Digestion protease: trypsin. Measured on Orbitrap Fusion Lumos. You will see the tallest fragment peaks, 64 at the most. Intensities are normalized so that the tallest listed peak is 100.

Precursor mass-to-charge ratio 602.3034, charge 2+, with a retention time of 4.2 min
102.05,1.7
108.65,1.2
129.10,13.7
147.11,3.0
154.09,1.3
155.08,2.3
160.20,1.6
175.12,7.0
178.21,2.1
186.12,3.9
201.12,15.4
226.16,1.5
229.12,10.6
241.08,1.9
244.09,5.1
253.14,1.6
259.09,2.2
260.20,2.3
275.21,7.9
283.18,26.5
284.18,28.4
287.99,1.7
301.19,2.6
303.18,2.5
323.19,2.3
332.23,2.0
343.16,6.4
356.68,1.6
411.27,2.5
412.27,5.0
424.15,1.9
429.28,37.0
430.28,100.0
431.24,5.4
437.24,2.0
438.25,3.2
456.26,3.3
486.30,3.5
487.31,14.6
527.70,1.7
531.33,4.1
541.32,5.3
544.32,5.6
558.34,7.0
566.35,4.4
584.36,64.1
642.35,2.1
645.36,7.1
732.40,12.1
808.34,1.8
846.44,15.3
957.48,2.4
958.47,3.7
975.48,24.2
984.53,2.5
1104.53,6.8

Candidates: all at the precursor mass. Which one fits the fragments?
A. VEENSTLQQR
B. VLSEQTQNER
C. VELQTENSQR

A. Number of matched b and y ions: 11 for A, 2 for B and 5 for C.

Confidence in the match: firm
Peaks accounted for: 102.05 imm E, 175.12 y1, 201.12 a2, 229.12 b2, 303.18 y2, 323.19 y5^2, 431.24 y3, 544.32 y4, 645.36 y5, 732.40 y6, 846.44 y7, 957.48 y8-H2O, 958.47 y8-NH3, 975.48 y8, 1104.53 y9